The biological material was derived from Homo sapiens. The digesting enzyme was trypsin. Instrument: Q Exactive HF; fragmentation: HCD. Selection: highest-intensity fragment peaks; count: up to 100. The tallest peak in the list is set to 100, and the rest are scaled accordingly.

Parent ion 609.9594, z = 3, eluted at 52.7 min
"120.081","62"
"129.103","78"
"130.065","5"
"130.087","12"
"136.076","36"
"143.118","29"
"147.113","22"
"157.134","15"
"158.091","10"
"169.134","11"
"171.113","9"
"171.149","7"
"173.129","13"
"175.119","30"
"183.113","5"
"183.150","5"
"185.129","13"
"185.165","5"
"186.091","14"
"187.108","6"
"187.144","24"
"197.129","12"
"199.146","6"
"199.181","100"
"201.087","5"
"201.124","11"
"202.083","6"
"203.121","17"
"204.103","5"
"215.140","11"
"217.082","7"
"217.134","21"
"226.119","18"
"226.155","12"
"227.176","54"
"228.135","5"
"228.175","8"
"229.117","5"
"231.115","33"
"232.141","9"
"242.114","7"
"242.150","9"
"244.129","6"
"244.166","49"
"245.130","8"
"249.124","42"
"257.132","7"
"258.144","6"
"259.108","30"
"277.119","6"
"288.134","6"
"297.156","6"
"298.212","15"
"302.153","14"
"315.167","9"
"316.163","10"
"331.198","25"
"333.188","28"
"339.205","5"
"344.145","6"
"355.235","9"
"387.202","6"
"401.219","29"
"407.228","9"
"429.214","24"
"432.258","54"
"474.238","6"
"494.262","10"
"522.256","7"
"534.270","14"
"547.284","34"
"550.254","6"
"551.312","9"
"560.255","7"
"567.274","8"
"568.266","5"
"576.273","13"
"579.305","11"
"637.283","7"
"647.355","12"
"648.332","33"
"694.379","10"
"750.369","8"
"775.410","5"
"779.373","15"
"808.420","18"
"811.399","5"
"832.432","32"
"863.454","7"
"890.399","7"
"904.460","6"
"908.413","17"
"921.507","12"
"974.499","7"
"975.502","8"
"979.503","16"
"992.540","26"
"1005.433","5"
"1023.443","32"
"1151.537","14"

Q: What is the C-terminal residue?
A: Arginine [R].

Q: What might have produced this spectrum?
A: EFGIMVKDEMTDVTGR 99%

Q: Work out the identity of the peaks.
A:
m/z 120.08: immonium F
m/z 432.26: y4
m/z 249.12: a2
m/z 547.28: y5
m/z 648.33: y6
m/z 1023.44: y9
m/z 175.12: y1
m/z 259.11: b2-H2O
m/z 401.22: internal-GIMV
m/z 333.19: y3
m/z 429.21: b4-H2O
m/z 908.41: y8
m/z 779.37: y7
m/z 1151.54: y10
m/z 302.15: internal-GIM
m/z 576.27: y10²⁺
m/z 158.09: y1-NH3
m/z 316.16: y3-NH3
m/z 232.14: y2
m/z 560.26: b5-H2O
m/z 890.40: y8-H2O
m/z 474.24: internal-MVKD
m/z 258.14: internal-VTG
m/z 277.12: b2
m/z 1005.43: y9-H2O
Probably co-isolated: LLALNSLYSPK/2 at m/z 609.86, with y1 147.11, b2 227.18, y2 244.17, b3 298.21, y3 331.20, y4 494.26, y6 694.38, y7 808.42, y8 921.51, y9 992.54